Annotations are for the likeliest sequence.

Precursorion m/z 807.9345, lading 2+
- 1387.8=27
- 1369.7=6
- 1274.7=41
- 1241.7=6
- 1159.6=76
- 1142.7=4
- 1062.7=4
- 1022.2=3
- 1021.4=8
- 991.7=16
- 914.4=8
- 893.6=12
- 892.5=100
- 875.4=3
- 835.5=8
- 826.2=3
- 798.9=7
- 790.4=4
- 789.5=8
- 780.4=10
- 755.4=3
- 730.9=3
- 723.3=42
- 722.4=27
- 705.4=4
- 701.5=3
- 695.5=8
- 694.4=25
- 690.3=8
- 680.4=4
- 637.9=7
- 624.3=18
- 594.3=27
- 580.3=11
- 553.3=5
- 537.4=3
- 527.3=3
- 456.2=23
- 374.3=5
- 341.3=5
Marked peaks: y3 at 374.3, y4 at 537.4, y5 at 594.3, y6 at 722.4, y7 at 835.5, y8 at 892.5, y9 at 991.7, y10 at 1062.7, y11 at 1159.6, y11++ at 580.3, y12 at 1274.7, y12++ at 637.9, y13 at 1387.8, y13++ at 694.4, b3 at 341.3, b4 at 456.2, b5 at 553.3, b6 at 624.3, b7 at 723.3, b8 at 780.4, b9 at 893.6, b12 at 1241.7, y11-NH3 at 1142.7, precursor-H2O++ at 798.9
Top candidate: (cam)-AVIDPAVGLQGYQAR
ID confidence: more likely than not
Neutral mass: 1613.854 Da

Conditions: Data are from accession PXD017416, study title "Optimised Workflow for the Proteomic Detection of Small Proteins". The sample was sourced from Bacillus subtilis subsp. subtilis str. 168. It compares small protein enrichment on small-pore solid phase material, alternative proteases to trypsin (Lys-C, Arg-C, chymotrypsin) and a proteogenomic search database, and applies the protocol to cells grown under 14 conditions. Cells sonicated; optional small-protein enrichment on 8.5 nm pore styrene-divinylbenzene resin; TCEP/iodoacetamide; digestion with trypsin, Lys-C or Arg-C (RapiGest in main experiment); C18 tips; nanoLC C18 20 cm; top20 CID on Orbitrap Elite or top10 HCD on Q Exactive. Conditions of this sample: strain: 168 trp+; material: cells; extract: trypsin digest; method: LTQ Orbitrap Elite, CID. Protease for the digest: trypsin. Tandem mass spectra were obtained by CID. Fragment masses are of low resolution, good to about 0.5 m/z.